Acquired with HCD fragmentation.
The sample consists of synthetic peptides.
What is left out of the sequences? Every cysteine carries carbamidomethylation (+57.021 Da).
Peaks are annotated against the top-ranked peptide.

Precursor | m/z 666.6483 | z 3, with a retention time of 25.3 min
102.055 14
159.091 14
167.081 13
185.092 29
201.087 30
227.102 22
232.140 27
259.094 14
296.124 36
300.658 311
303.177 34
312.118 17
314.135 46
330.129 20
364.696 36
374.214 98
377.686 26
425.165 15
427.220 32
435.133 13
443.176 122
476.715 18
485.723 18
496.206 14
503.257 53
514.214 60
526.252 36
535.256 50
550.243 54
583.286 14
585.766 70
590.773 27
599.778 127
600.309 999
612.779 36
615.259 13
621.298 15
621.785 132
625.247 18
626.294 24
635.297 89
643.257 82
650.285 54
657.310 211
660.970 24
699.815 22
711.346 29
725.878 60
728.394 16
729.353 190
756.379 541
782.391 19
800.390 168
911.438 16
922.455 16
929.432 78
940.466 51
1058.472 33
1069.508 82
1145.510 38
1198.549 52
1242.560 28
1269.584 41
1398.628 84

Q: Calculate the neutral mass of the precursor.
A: Applying (m/z − 1.00728) × 3 yields 1996.923 Da.

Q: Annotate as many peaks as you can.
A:
y2 +GR	232.140
y3 +A	303.177
y4 +A	374.214
y5 +E	503.257
y6 +P	600.309
y6++	300.658
y7 +E	729.353
y8 +A	800.390
y9 +E	929.432
y10 +E	1058.472
y11 +S	1145.510
y12 +P	1242.560
y12++	621.785
b5	657.310
b6 +V	756.379
b7++ +P	427.220
b8 +S	940.466
b9 +E	1069.508
b9++	535.256
b10 +E	1198.549
b10++	599.778
b11 +A	1269.584
b11++	635.297
b12 +E	1398.628
b12++	699.815
y6-NH3	583.286
y7-H2O	711.346
y12-H2O++	612.779
b8-H2O	922.455
b9-H2O++	526.252
b10-H2O++	590.773
b11-H2O++	626.294
prec-NH3+++	660.970
internal PS-H2O	167.081
internal PS	185.092
internal EA	201.087
internal EP	227.102
internal EE	259.094
internal PSE-H2O	296.124
internal EEA-H2O	312.118
internal PSE	314.135
internal EEA	330.129
internal PSEE	443.176
internal PSEEA	514.214
internal PSEEAE	643.257
immonium E	102.055
immonium W	159.091

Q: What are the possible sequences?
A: AWRQDVPSEEAEPEAAGR
Match probability: 99%

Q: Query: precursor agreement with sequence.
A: Calc. m/z 666.6486, error -0.4 ppm.